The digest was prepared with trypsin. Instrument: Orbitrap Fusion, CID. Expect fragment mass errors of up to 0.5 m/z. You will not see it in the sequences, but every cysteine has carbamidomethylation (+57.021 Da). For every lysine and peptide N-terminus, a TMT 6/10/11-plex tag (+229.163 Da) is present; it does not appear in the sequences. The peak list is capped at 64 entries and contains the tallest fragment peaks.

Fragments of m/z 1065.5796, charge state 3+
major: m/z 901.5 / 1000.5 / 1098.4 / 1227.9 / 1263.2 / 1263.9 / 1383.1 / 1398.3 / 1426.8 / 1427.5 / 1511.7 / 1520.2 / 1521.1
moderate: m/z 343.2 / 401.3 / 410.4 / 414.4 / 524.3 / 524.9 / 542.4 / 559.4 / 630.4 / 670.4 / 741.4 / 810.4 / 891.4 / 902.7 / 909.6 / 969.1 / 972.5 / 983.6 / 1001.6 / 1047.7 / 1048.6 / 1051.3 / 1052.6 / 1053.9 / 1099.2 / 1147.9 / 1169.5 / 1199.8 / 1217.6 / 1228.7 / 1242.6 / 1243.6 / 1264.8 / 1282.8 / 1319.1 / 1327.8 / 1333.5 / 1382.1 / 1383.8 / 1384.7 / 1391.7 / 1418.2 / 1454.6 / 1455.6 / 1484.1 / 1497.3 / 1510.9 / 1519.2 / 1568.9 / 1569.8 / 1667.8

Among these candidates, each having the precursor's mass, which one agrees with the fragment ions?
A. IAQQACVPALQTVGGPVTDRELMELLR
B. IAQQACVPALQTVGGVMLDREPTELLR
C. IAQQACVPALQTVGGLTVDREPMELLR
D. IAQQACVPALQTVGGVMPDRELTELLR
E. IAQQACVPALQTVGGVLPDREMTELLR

Answer: E
Count of matched b and y ions: 17 for A, 19 for B, 17 for C, 18 for D and 23 for E.

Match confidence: 99%
Assignments: 401.3 y3 +LLR, 891.4 y7, 1047.7 y8 +R, 630.4 y10²⁺ +PD, 1098.4 y20²⁺, 1147.9 y21²⁺ +V, 1227.9 y22²⁺ +C, 1263.2 y23²⁺ +A, 1426.8 y26²⁺ +AQQ, 343.2 b1 +I, 414.4 b2 +A, 542.4 b3 +Q, 670.4 b4 +Q, 741.4 b5 +A, 901.5 b6 +C, 1000.5 b7 +V, 1217.6 b21²⁺, 1282.8 b22²⁺ +M, 1333.5 b23²⁺ +T, 1454.6 b25²⁺ +EL, 1242.6 y10-NH3, 1667.8 y15-NH3, 983.6 b7-NH3, 972.5 a7, 524.3 y8²⁺ or b3-H2O, 1391.7 y25²⁺ or b11-H2O, 1418.2 y26-NH3²⁺ or y26-H2O²⁺, 1510.9 b12 or b26²⁺, 902.7 b6 iso1, 1001.6 b7 iso1, 1048.6 y8 iso1, 1243.6 y10-NH3 iso1